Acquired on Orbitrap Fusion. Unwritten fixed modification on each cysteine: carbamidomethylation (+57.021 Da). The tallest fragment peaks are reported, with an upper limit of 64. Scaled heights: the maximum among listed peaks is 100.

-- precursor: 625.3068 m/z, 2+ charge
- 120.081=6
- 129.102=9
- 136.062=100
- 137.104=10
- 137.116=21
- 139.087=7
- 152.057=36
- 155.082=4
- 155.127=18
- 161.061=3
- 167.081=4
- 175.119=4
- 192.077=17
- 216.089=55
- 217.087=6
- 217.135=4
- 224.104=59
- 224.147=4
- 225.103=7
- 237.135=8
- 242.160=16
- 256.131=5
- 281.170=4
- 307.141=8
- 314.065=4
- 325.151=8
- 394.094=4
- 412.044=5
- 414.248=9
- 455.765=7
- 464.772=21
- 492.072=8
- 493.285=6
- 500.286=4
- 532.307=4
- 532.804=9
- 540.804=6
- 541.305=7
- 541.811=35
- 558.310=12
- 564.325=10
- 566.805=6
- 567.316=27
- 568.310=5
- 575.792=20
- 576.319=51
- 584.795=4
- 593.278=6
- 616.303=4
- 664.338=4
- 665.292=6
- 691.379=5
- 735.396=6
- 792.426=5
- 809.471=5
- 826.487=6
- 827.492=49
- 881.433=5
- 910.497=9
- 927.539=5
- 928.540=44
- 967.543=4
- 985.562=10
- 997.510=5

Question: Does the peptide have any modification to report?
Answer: Yes, phosphorylation on S1, a heavy SILAC label on R6 and a heavy SILAC label on K12.

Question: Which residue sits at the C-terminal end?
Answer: Lysine, symbol K.

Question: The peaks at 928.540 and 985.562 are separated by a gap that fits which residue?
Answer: The interval measures 57.022 and matches glycine (G), residue mass 57.021.

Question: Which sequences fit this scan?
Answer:
1. S[Phospho]PGTPR[Label:13C(6)15N(4)]PPGASK[Label:13C(6)15N(2)] [confident]

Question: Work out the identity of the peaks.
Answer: y1 at 155.127; y2 at 242.160; y6 at 564.325; y8 at 827.492; y8²⁺ at 414.248; y9 at 928.540; y9²⁺ at 464.772; y10 at 985.562; y10²⁺ at 493.285; y11²⁺ at 541.811; y1-H2O at 137.116; y2-H2O at 224.147; y8-H2O at 809.471; y9-H2O²⁺ at 455.765; y10-H2O at 967.543; y11-H2O²⁺ at 532.804; b2-H3PO4 at 167.081; b3-H3PO4 at 224.104; b4-H3PO4 at 325.151; b11-H3PO4 at 997.510; precursor-H3PO4²⁺ at 576.319; precursor-H2O²⁺ at 616.303; int. PG at 155.082; int. PGT at 256.131; b3-H3PO4 M+1 at 225.103